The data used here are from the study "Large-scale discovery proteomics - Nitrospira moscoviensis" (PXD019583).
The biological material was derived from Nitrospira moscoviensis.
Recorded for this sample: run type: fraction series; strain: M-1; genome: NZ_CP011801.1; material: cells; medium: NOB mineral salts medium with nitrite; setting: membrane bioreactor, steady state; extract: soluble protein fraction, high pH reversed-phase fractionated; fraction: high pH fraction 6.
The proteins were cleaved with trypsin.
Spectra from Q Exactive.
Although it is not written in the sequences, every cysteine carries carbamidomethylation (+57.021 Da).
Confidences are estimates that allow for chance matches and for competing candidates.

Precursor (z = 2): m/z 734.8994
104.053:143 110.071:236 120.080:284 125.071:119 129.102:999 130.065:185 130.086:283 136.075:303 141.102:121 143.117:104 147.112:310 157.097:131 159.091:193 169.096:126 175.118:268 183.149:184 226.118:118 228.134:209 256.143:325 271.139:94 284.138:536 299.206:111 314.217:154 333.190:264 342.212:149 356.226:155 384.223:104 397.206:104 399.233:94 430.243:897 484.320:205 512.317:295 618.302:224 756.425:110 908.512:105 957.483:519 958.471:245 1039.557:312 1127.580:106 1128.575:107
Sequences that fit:
1. KGGVGLPIEGMPWK | confident, 99%
Mods: none
Monoisotopic mass: 1467.7908 Da
Backbone bonds with an ion: 8 of 13
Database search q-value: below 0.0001
Neutral mass: 1467.784 Da
Residues whose order the peaks leave open: K1-V4, P7-E9
What each peak is:
104.053 143 Imm-M
110.071 236 ?
120.080 284 ?
125.071 119 ?
129.102 999 y1-H2O
130.065 185 ?
130.086 283 y1-NH3
136.075 303 ?
141.102 121 ?
143.117 104 ?
147.112 310 y1
157.097 131 int. GV
159.091 193 Imm-W
169.096 126 b2-NH3
175.118 268 ?
183.149 184 ?
226.118 118 b3-NH3
228.134 209 ?
256.143 325 int. PW-CO
271.139 94 int. GGVG
284.138 536 int. PW
299.206 111 ?
314.217 154 a4
333.190 264 y2
342.212 149 b4
356.226 155 ?
384.223 104 ?
397.206 104 int. PIEG
399.233 94 b5
430.243 897 y3
484.320 205 a6
512.317 295 b6
618.302 224 y5
756.425 110 ?
908.512 105 b10
957.483 519 y8
958.471 245 ?
1039.557 312 b11
1127.580 106 y10
1128.575 107 y10 M+1